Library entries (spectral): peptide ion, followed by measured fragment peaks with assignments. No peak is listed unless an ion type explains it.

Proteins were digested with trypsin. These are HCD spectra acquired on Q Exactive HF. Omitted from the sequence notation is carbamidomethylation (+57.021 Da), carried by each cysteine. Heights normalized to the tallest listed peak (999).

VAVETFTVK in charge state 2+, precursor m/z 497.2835
120.081 245 imm F
129.103 170 y1-H2O
130.086 39 y1-NH3
143.118 881 a2
147.113 153 y1
171.113 921 b2
173.128 103 int TV-CO
201.123 205 int TV
229.119 154 int VE
246.180 47 y2
249.123 52 int TF
270.182 58 b3
347.228 136 y3
403.227 34 y7-H2O++
494.299 37 y4
595.346 468 y5
706.374 57 y6-H2O
724.389 606 y6
823.456 999 y7
894.495 524 y8
How sure: 99%

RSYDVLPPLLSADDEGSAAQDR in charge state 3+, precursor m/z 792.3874
136.076 16 imm Y
159.077 15 int SA
175.119 110 y1
211.144 13 int LP
290.146 65 y2
308.196 146 int LPP
367.695 25 b6++
416.221 165 b7++
418.206 81 y3
421.280 70 int LPPL
464.748 115 b8++
489.242 144 y4
521.290 60 b9++
522.232 68 b4
560.278 122 y5
612.339 21 b11-H2O++
621.295 133 b5
647.314 91 y6
704.333 311 y7
706.385 71 a6
734.383 999 b6
812.383 19 y16-H2O++
821.392 193 y16++
831.432 21 b7
833.374 112 y8
948.406 114 y9
1041.578 233 b9
1063.424 260 y10
1134.463 113 y11
1154.653 101 b10
1221.491 202 y12
1334.572 29 y13
How sure: 99%

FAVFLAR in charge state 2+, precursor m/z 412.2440
120.081 999 imm F
175.119 60 y1
191.118 446 a2
219.112 321 b2
246.157 42 y2
318.182 46 b3
359.239 178 y3
506.309 528 y4
605.376 595 y5
676.410 241 y6
How sure: 99%